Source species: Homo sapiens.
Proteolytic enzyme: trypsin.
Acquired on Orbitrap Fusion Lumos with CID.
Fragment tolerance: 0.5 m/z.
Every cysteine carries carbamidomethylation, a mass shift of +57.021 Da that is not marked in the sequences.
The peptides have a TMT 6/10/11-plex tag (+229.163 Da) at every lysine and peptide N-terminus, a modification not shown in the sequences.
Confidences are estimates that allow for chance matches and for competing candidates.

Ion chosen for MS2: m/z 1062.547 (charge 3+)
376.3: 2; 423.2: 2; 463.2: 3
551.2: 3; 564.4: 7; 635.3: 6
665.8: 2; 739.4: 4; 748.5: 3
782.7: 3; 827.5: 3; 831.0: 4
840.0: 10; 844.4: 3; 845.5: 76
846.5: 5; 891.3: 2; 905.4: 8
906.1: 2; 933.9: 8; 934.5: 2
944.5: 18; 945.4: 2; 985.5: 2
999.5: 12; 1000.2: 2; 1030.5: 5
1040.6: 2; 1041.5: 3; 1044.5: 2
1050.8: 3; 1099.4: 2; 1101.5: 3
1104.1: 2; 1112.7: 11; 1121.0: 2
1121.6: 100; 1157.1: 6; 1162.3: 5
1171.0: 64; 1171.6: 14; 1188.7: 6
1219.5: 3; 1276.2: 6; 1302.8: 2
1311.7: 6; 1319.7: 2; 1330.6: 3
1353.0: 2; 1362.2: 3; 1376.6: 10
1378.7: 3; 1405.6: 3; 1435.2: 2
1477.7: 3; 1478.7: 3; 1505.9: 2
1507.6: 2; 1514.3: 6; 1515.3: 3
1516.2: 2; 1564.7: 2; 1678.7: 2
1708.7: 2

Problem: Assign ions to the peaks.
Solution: 376.3 (y1), 423.2 (y6^2), 463.2 (y2), 551.2 (b8^2), 564.4 (y3), 635.3 (y4), 739.4 (b11^2), 748.5 (y5), 827.5 (y6-H2O), 831.0 (b13-H2O^2), 840.0 (b13^2), 845.5 (y6), 846.5 (y6 isotope), 905.4 (b14^2), 933.9 (b15^2), 944.5 (y7), 945.4 (y7 isotope), 999.5 (b16^2), 1041.5 (y8-H2O), 1101.5 (b8), 1112.7 (b18-H2O^2), 1121.6 (b18^2), 1171.0 (b19^2), 1188.7 (y9), 1219.5 (b20^2), 1276.2 (b21^2), 1311.7 (b22^2), 1330.6 (b10), 1362.2 (b23^2), 1376.6 (y11), 1378.7 (y23^2), 1405.6 (b24^2), 1477.7 (b11), 1478.7 (b11 isotope), 1507.6 (y12), 1564.7 (b12), 1678.7 (b13)

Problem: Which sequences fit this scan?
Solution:
1. SLSRPTTETQFSNMGMEDVPLATSK 99%

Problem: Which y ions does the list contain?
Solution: y1, y2, y3, y4, y5, y6, y7, y9, y11, y12 and y23.

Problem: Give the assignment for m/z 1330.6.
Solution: The identity of the m/z 1330.6 peak is b10: the first 10 residues (SLSRPTTETQ), charge 1+.

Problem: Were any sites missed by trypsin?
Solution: No missed sites.

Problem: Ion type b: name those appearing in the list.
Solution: b8, b10, b11, b12, b13, b14, b15, b16, b18, b19, b20, b21, b22, b23 and b24.